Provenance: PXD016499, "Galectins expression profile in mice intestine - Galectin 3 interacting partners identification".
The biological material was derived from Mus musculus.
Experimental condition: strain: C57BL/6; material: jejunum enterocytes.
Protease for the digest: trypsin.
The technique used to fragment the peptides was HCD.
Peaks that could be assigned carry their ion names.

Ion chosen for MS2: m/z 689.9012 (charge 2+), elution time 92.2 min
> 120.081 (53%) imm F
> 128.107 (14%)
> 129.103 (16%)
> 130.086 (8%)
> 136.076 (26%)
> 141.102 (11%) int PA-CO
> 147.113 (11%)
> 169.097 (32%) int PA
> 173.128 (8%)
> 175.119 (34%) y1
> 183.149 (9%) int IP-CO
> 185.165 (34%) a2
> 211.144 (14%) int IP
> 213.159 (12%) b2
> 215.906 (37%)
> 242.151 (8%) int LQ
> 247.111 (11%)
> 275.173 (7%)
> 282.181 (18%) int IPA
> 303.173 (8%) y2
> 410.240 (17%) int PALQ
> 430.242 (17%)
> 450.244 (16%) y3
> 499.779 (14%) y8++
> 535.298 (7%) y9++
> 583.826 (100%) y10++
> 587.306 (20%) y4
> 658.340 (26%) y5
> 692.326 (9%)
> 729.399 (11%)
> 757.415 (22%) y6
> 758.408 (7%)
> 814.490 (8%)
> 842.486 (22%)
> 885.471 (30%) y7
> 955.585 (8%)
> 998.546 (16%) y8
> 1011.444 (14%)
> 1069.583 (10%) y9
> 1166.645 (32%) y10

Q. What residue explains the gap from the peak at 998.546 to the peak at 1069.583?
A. Between the peaks lies a gap of 71.037, matching alanine (A), for which the residue mass is 71.037.

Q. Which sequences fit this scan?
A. VIPALQVAHFQR
P(correct): 99%